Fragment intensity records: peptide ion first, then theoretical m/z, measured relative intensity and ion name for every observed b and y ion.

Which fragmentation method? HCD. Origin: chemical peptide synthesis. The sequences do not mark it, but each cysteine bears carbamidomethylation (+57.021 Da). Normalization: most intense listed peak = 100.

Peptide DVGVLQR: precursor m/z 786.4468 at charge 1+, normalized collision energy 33
175.119	71	y1
272.124	93	b3
303.178	7	y2
371.193	100	b4
416.262	9	y3
484.277	17	b5
515.330	3	y4

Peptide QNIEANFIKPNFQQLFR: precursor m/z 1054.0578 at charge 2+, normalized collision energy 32
175.119	3	y1
243.109	13	b2
322.187	2	y2
356.193	7	b3
485.235	3	b4
556.273	2	b5
589.327	2	y9(2+)
670.315	2	b6
776.425	2	y12(2+)
811.944	7	y13(2+)
817.384	5	b7
876.465	6	y14(2+)
933.007	6	y15(2+)
952.500	2	y7
990.029	2	y16(2+)
1049.553	100	y8
1177.648	40	y9
1290.732	20	y10
1437.800	11	y11
1551.843	10	y12
1622.880	8	y13
1751.923	5	y14

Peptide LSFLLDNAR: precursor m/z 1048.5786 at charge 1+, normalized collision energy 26
175.119	17	y1
360.199	100	y3
461.276	6	b4
475.226	4	y4
574.360	5	b5
803.430	3	b7
848.462	4	y7
874.467	5	b8

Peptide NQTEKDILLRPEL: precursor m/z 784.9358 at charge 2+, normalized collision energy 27
243.109	100	b2
344.156	27	b3
358.197	71	y3
473.199	19	b4
514.298	67	y4
548.840	12	y9(2+)
601.294	5	b5
606.341	49	b10(2+)
627.382	49	y5
654.867	14	b11(2+)
663.885	53	y11(2+)
716.321	34	b6
719.388	48	b12(2+)
727.914	22	y12(2+)
740.466	85	y6
829.405	29	b7
853.551	58	y7
942.489	15	b8
968.578	92	y8
1055.573	20	b9
1096.672	72	y9
1211.674	31	b10
1225.715	53	y10
1326.763	78	y11

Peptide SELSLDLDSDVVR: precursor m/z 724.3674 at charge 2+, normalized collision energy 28
175.119	10	y1
217.082	100	b2
274.187	6	y2
330.166	31	b3
373.256	10	y3
417.198	21	b4
488.283	5	y4
516.272	4	y9(2+)
530.282	4	b5
559.788	1	y10(2+)
575.315	26	y5
616.330	8	y11(2+)
645.309	6	b6
690.342	44	y6
758.393	1	b7
803.426	40	y7
918.453	94	y8
1031.537	44	y9
1118.569	67	y10
1231.653	16	y11